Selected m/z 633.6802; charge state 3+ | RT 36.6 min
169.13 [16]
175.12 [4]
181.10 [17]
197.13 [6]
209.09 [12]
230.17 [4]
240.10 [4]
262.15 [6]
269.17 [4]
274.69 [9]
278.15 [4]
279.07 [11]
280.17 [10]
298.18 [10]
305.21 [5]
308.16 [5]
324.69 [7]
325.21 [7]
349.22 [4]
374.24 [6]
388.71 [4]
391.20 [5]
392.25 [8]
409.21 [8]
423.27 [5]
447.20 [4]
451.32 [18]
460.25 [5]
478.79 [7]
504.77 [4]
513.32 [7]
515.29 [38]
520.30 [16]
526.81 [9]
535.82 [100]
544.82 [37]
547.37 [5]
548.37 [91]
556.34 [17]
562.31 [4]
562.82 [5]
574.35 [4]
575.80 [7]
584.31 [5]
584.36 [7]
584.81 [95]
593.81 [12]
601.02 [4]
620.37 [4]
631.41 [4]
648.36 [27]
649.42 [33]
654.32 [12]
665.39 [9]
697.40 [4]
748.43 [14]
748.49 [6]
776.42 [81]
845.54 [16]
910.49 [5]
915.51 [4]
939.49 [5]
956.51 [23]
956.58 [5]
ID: (+304.21)-SQQQPT(+79.97)PVTPK(+304.21)
Probability correct: 0.99
Mods: a TMTpro tag on the N-terminus, phosphorylation on T6 and a TMTpro tag on K11; Calculated monoisotopic mass: 1898.0160 Da; Organism: Homo sapiens; Measured neutral mass: 1898.019 Da
Explained peaks:
169.13 [16] ?
175.12 [4] ?
181.10 [17] ?
197.13 [6] ?
209.09 [12] ?
230.17 [4] ?
240.10 [4] ?
262.15 [6] ?
269.17 [4] ?
274.69 [9] y2²⁺
278.15 [4] ?
279.07 [11] ?
280.17 [10] internal PVT-H2O
298.18 [10] internal PVT
305.21 [5] cleaved tag
308.16 [5] ?
324.69 [7] ?
325.21 [7] y3²⁺
349.22 [4] ?
374.24 [6] ?
388.71 [4] ?
391.20 [5] ?
392.25 [8] b1
409.21 [8] ?
423.27 [5] y5²⁺
447.20 [4] ?
451.32 [18] y1
460.25 [5] ?
478.79 [7] ?
504.77 [4] y6-H2O²⁺
513.32 [7] y7-H3PO4²⁺
515.29 [38] ?
520.30 [16] b2
526.81 [9] ?
535.82 [100] ?
544.82 [37] ?
547.37 [5] ?
548.37 [91] y2
556.34 [17] ?
562.31 [4] y7²⁺
562.82 [5] ?
574.35 [4] ?
575.80 [7] ?
584.31 [5] ?
584.36 [7] ?
584.81 [95] ?
593.81 [12] ?
601.02 [4] parent-H3PO4³⁺
620.37 [4] a3
631.41 [4] y3-H2O
648.36 [27] b3
649.42 [33] y3
654.32 [12] ?
665.39 [9] ?
697.40 [4] ?
748.43 [14] a4
748.49 [6] y4
776.42 [81] b4
845.54 [16] y5
910.49 [5] ?
915.51 [4] ?
939.49 [5] ?
956.51 [23] b6-H3PO4
956.58 [5] ?

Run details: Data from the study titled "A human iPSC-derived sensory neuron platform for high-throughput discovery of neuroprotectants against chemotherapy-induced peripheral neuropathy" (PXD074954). Species of origin: Homo sapiens. Sample details: run type: fraction series; extract: Fe-NTA phosphopeptide enrichment; fraction: 18. Proteolysis: trypsin. Instrument used: Orbitrap Ascend. Fragmentation used: HCD.